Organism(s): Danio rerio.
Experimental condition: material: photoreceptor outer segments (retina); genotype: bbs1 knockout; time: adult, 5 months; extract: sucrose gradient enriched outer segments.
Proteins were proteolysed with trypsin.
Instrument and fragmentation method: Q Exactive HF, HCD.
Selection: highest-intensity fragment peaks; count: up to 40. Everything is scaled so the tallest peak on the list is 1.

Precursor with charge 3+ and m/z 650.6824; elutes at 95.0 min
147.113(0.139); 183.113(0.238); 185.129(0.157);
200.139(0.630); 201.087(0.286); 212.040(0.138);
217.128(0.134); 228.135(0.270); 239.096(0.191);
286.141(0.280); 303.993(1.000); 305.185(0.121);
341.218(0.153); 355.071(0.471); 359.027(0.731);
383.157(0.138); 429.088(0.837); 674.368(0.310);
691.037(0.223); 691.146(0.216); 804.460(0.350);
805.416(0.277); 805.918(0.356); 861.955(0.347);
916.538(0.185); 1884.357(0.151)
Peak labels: [(147.113, "y1"), (305.185, "y3"), (674.368, "y12++"), (805.416, "y14++"), (861.955, "y15++"), (228.135, "b2"), (341.218, "b3"), (200.139, "a2"), (805.918, "y14++ isotope")]
Leading candidate: NLLFDSTLNHLYITTGK (prob. 0.90)
Mods: none; Chemical formula: C89H140N22O27; Calculated mass: 1949.0258 Da; Error: -0.2 ppm; Share of listed intensity explained: 31%; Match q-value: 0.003